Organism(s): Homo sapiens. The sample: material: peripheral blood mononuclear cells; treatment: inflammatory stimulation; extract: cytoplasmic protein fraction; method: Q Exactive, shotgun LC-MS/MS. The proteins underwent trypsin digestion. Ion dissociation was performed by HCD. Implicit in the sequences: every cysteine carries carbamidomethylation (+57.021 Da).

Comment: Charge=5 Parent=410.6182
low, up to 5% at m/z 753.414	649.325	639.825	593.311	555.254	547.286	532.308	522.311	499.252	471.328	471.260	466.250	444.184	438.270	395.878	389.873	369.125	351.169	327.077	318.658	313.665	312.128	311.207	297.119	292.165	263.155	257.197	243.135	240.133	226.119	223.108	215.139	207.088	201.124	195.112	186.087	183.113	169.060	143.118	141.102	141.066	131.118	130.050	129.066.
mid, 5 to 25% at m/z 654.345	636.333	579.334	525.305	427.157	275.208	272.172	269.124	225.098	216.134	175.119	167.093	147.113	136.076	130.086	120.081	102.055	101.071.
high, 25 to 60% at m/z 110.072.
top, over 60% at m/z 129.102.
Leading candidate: HSSDKVSKLEGQVESYKK
ID confidence: near certain, 99%
Mods: none | Molecular formula: C88H145N25O31 | Calculated mass: 2048.0538 Da | Explained intensity: 74% | Protein match: Protein Hook homolog 3 (HOOK3, Q86VS8) | Residues: 308-325 | Order taken from the database: H1-S2, V6-Q12
Fragment matches:
imm(Q): 101.071
imm(E): 102.055
imm(H): 110.072
y1-H2O: 129.102
y1-NH3: 130.086
imm(Y): 136.076
y1: 147.113
internal GQ: 186.087
b2-H2O: 207.088
internal LE-CO: 215.139
internal SK: 216.134
b2: 225.098
internal LE: 243.135
y2-H2O: 257.197
y4^2: 263.155
b5-H2O^2: 269.124
y2: 275.208
internal YK: 292.165
b3: 312.128
b6-H2O^2: 318.658
b4: 427.157
y3: 438.270
y4: 525.305
b10-H2O^2: 547.286
b5: 555.254
y5-H2O: 636.333
b12-H2O^2: 639.825
y5: 654.345
y6: 753.414